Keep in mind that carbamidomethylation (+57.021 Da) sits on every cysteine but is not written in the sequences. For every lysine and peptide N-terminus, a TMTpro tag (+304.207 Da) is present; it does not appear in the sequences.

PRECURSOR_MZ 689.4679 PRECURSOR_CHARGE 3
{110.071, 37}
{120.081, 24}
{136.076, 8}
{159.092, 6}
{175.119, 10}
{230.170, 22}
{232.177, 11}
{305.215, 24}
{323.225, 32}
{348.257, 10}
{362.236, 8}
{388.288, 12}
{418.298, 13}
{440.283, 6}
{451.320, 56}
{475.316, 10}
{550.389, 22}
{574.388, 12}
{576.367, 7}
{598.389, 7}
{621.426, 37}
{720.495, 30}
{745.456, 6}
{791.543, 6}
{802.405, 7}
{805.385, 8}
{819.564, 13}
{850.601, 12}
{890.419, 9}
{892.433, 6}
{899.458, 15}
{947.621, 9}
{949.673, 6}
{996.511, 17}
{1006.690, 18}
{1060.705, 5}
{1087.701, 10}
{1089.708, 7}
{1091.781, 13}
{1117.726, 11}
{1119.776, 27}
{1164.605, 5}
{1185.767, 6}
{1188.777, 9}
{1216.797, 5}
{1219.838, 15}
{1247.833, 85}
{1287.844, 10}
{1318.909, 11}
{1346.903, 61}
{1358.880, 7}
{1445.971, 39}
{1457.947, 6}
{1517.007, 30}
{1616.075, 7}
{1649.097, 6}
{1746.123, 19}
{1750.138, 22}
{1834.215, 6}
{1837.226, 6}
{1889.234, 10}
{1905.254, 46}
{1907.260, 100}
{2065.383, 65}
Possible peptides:
1) LKVGLQVVAVK | 99%
Modified residues: only the fixed ones; Precursor mass error: +0.5 ppm; Explained intensity: 47%; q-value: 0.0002; Neutral mass: 2065.382 Da
What each peak is: 305.215 (tag ion); 418.298 (b1); 451.320 (y1); 550.389 (y2); 621.426 (y3); 720.495 (y4); 819.564 (y5); 850.601 (b2); 947.621 (y6); 949.673 (b3); 1006.690 (b4); 1060.705 (y7); 1091.781 (a5); 1117.726 (y8); 1119.776 (b5); 1216.797 (y9); 1219.838 (a6); 1247.833 (b6); 1318.909 (a7); 1346.903 (b7); 1445.971 (b8); 1517.007 (b9); 1616.075 (b10); 1649.097 (y10)

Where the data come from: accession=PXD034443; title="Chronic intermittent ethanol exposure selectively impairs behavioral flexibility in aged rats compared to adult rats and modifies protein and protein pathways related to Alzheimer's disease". The material is from Rattus norvegicus. Conditions of this sample: material: hippocampus; time: aged (70 weeks old at start); tmt mix: ethanol gavage and water gavage rats; fraction: 6. The proteins underwent trypsin digestion. Spectra from Q Exactive HF.